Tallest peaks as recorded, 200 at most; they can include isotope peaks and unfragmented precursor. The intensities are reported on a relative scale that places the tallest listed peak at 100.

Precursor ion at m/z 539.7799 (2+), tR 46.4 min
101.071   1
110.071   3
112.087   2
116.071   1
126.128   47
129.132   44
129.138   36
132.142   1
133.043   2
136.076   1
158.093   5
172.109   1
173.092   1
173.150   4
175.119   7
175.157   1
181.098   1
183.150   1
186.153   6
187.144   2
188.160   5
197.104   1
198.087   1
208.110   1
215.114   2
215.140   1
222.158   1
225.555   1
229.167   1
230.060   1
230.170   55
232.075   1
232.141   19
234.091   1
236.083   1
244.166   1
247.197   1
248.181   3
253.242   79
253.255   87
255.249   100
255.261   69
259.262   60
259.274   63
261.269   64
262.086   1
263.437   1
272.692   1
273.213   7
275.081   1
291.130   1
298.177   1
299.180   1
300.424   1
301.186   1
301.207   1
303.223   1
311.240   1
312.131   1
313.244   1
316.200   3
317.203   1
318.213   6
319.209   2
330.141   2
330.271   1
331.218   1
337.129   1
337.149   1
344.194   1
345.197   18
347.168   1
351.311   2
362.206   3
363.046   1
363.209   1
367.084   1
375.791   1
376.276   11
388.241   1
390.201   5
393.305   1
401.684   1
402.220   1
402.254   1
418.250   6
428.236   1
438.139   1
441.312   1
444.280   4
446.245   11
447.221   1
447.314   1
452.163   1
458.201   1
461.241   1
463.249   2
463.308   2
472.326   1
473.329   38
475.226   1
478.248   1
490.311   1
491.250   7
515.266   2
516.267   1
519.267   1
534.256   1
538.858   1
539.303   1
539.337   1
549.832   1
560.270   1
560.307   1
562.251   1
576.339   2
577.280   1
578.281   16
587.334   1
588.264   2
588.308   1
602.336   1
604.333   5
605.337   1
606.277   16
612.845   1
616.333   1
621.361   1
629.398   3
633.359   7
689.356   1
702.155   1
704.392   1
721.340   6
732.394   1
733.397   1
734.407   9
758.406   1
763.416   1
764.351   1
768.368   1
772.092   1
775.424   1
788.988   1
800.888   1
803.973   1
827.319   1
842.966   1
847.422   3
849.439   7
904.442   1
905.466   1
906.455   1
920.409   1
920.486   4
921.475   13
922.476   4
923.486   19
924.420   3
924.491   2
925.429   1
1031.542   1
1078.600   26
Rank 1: [+229.1629]-C[+57.0215]TLQDGR (prob. 0.90)
Modifications: a TMT 6/10/11-plex tag on the N-terminus and carbamidomethylation on C1; Molecular formula: C40[13C]4H76N13[15N]O15S; Calculated monoisotopic mass: 1077.5440 Da; Error: +1.2 ppm; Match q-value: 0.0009; Neutral mass: 1077.545 Da; Order not shown by the fragments: none
Peak annotations:
175.119 y1
232.141 y2
347.168 y3
475.226 y4
588.308 y5
689.356 y6
390.201 b1
491.250 b2
604.333 b3
732.394 b4
847.422 b5
904.442 b6
158.093 y1-NH3
215.114 y2-NH3
330.141 y3-NH3
458.201 y4-NH3
362.206 a1
576.339 a3
101.071 imm Q
112.087 imm R-NH3
133.043 imm C(cam)
230.170 tag ion
126.128 reporter ion
129.132 reporter ion
129.138 reporter ion
363.209 a1 isotope
605.337 b3 isotope
733.397 b4 isotope

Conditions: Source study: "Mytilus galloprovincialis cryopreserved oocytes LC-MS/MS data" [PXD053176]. The sample material stems from Mytilus galloprovincialis. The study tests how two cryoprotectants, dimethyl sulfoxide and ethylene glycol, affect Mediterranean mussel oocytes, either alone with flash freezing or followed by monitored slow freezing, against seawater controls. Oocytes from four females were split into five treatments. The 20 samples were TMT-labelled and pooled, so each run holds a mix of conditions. Sample conditions: material: oocytes; multiplexed conditions: seawater control, DMSO 1.5 M, ethylene glycol 1.5 M, each cryoprotectant with flash freezing or monitored slow freezing; fraction: 3. Proteins were subjected to digestion with trypsin. Instrument = LTQ Orbitrap Elite.